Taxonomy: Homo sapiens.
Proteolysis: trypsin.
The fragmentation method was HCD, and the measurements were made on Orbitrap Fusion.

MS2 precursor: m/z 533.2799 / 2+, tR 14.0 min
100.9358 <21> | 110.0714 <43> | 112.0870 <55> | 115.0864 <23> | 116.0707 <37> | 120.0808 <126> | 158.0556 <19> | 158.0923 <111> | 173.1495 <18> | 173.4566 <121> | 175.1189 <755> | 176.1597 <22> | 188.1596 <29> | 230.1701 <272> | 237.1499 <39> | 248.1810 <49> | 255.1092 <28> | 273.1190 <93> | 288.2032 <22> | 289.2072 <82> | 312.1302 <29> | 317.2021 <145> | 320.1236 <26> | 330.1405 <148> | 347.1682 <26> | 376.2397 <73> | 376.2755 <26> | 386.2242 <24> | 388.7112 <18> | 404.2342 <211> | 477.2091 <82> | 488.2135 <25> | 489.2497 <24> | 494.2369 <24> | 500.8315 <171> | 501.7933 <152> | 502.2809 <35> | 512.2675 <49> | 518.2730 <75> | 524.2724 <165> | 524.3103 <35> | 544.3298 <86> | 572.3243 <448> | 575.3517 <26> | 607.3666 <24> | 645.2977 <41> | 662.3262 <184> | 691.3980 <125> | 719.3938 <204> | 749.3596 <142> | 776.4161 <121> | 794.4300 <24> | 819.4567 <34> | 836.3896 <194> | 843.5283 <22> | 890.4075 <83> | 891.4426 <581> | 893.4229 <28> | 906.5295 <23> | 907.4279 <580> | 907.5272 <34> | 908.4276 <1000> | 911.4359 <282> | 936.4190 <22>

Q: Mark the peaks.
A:
175.12: y1
347.17: y3
494.24: y4
662.33: y6
749.36: y7
317.20: b1
404.23: b2
572.32: b4
719.39: b5
776.42: b6
891.44: b7
158.09: y1-NH3
273.12: y2-NH3
330.14: y3-NH3
477.21: y4-NH3
645.30: y6-NH3
386.22: b2-H2O
289.21: a1
376.24: a2
544.33: a4
691.40: a5
524.27: p-H2O++
320.12: internal FGD
488.21: internal PAFGD
112.09: imm(R-NH3)
120.08: imm(F)
230.17: cleaved tag

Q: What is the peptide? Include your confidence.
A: (+229.16)-SSPAFGDR (0.99)